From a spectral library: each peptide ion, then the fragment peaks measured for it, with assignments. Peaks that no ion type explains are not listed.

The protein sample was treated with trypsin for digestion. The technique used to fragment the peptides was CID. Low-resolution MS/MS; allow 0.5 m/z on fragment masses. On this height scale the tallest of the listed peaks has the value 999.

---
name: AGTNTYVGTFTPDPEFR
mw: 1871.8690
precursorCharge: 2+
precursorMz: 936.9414
mz_array: [322.4, 548.3, 549.3, 590.4, 608.1, 689.4, 690.4, 691.3, 707.4, 747.4, 760.5, 761.4, 847.5, 861.4, 862.5, 865.3, 892.6, 928.1, 990.5, 994.5, 1008.7, 1009.9, 1012.5, 1013.5, 1109.6, 1113.6, 1148.4, 1166.5, 1167.5, 1265.6, 1266.7, 1307.5, 1325.4, 1326.4, 1428.7, 1698.8]
intensity_array: [139, 830, 230, 67, 95, 219, 306, 53, 121, 82, 883, 249, 129, 713, 354, 87, 88, 999, 84, 279, 169, 115, 101, 76, 64, 82, 82, 764, 501, 428, 198, 78, 265, 242, 52, 70]
label: ["y2", "y4", "y4 13C", "b6-H2O", "b6", "b7-H2O", "b7-NH3", "b7-NH3 13C", "b7", "b8-NH3", "y6", "y6 13C", "b9-H2O", "y7", "y7 13C", "b9", "y16-H2O(2+)", "precursor-H2O(2+)", "y8-H2O", "b10-H2O", "y8", "y8 13C", "b10", "b10 13C", "y9", "b11", "y10-H2O", "y10", "y10 13C", "y11", "y11 13C", "b13-H2O", "b13", "b13 13C", "y12", "b16"]
Confidence in the match: very high